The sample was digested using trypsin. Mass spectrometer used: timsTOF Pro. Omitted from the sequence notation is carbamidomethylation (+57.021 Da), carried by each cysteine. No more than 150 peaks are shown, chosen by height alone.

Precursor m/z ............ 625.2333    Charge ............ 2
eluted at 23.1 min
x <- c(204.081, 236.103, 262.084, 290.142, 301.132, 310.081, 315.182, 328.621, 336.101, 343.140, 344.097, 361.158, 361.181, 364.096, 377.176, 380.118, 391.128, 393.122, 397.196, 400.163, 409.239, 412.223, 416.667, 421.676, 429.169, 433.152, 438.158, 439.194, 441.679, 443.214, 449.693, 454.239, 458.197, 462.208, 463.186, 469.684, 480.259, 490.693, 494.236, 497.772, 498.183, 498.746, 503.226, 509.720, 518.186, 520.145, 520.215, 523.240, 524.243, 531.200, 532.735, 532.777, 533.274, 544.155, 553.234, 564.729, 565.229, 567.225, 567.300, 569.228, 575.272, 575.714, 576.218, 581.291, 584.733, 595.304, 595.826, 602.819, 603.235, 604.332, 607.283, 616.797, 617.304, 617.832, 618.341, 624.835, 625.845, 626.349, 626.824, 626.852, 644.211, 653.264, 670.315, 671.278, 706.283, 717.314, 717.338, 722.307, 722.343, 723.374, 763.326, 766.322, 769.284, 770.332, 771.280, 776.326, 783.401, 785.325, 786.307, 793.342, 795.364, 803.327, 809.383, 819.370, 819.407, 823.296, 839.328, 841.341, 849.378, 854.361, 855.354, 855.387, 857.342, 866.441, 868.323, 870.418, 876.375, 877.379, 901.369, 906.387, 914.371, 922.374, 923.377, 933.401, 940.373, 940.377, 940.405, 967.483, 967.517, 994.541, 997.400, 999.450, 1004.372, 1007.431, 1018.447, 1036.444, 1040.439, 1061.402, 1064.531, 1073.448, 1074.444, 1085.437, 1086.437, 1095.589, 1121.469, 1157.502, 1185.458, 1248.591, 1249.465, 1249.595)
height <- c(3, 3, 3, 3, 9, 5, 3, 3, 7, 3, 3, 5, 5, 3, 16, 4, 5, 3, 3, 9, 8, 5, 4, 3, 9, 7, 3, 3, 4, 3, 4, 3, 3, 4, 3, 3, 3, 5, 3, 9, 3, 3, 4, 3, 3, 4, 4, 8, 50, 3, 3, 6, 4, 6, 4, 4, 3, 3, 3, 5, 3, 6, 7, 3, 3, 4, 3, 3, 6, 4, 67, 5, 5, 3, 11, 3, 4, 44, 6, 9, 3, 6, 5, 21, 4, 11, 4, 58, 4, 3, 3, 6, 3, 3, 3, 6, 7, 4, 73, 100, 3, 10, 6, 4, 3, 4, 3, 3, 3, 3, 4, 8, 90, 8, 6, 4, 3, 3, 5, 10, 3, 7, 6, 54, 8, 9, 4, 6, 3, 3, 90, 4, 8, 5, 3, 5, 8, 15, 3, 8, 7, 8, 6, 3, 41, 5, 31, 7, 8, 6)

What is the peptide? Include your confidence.
GMGM[Oxidation]ADM[Oxidation]FSDR
Reliability: 99%

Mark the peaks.
290.14 is y(2), 377.18 is y(3), 524.24 is y(4), 671.28 is y(5), 786.31 is y(6), 857.34 is y(7), 429.17 is y(7)²⁺, 1004.37 is y(8), 1061.40 is y(9), 531.20 is y(9)²⁺, 393.12 is b(4), 607.28 is y(5)-CH4SO, 653.26 is y(5)-H2O, 722.31 is y(6)-CH4SO, 769.28 is y(6)-NH3, 793.34 is y(7)-CH4SO, 839.33 is y(7)-H2O, 940.38 is y(8)-CH4SO, 997.40 is y(9)-CH4SO, 400.16 is b(5)-CH4SO, 1249.47 is prec, 336.10 is MGM[Oxidation] internal, 391.13 is GM[Oxidation]AD internal